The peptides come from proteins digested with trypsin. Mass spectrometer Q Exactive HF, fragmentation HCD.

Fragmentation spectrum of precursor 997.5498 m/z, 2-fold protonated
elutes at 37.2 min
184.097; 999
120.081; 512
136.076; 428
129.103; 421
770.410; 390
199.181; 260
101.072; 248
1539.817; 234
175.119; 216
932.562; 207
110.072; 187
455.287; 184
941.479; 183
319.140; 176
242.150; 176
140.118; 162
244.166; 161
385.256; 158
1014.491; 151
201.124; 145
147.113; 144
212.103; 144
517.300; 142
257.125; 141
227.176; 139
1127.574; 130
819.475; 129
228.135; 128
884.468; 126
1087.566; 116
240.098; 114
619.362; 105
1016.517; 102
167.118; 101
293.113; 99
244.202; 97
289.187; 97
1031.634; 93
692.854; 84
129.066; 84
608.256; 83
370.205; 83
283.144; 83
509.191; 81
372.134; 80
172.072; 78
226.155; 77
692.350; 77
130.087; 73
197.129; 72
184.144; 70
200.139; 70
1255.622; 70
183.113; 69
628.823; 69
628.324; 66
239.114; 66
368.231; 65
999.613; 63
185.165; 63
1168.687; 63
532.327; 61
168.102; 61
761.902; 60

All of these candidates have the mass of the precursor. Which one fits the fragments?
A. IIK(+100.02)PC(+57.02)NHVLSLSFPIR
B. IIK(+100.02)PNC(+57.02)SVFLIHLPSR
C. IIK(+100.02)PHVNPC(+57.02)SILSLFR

The answer is A, IIK(+100.02)PC(+57.02)NHVLSLSFPIR. The b and y ion matches total 13 for A, 8 for B and 6 for C.

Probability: 99%
Assigned peaks: 110.07 [imm H] | 120.08 [imm F] | 175.12 [y1] | 199.18 [a2] | 227.18 [b2] | 368.23 [y3-NH3] | 372.13 [PC(+57.02)N internal] | 385.26 [y3] | 455.29 [b3] | 509.19 [PC(+57.02)NH internal] | 532.33 [y4] | 619.36 [y5] | 761.90 [y13-NH3 2+] | 770.41 [y13 2+] | 819.48 [y7] | 884.47 [y14 2+] | 932.56 [y8] | 1031.63 [y9] | 1168.69 [y10] | 1539.82 [y13]